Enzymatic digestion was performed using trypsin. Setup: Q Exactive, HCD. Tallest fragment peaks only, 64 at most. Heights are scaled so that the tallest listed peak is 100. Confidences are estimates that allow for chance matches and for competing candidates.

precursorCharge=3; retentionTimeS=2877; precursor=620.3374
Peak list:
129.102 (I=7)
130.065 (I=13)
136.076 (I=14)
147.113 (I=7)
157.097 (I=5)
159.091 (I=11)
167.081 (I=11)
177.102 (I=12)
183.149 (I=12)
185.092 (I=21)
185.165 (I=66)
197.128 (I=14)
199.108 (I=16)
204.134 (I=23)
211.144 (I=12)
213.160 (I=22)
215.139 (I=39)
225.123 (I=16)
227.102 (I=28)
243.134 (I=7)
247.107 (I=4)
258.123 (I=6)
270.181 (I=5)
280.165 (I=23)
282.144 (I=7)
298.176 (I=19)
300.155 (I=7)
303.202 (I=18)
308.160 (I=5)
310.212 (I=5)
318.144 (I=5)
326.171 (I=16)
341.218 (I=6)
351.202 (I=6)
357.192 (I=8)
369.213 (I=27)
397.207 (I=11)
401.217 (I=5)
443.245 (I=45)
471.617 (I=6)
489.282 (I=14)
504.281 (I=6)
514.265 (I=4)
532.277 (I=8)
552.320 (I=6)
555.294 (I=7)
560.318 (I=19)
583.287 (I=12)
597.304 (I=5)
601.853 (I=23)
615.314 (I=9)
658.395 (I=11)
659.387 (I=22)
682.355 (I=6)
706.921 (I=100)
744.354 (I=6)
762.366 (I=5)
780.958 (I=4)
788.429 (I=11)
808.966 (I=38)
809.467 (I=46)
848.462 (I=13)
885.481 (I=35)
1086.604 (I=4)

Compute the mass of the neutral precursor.
1857.990 Da, found by subtracting 1.00728 from the m/z and multiplying the difference by 3.

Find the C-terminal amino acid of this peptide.
Lysine, K.

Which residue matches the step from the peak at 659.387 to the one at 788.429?
Peak-to-peak difference 129.042; matches glutamate (E), residue mass 129.043.

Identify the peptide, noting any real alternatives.
VIPSIAYTEPEVAWVGK
Conf.: very strong
Could also be: none in contention

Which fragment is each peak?
y(1) at 147.113; y(2) at 204.134; y(3) at 303.202; y(4) at 489.282; y(5) at 560.318; y(6) at 659.387; y(7) at 788.429; y(8) at 885.481; y(8)^2 at 443.245; b(2) at 213.160; b(3) at 310.212; y(1)-H2O at 129.102; a(2) at 185.165; internal IPS-H2O at 280.165; internal EVA-H2O at 282.144; internal IPS at 298.176; internal EVA at 300.155; internal PEV-H2O at 308.160; internal PEV at 326.171; internal VAW at 357.192; internal PSIA at 369.213; internal PEVA at 397.207; internal PSIAY at 532.277; internal PEVAW at 583.287; internal PEVAWV at 682.355; Y immonium at 136.076; W immonium at 159.091

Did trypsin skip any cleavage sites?
Zero.

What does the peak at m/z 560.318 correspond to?
m/z 560.318 represents y(5), namely the last 5 residues (AWVGK), charge 1+.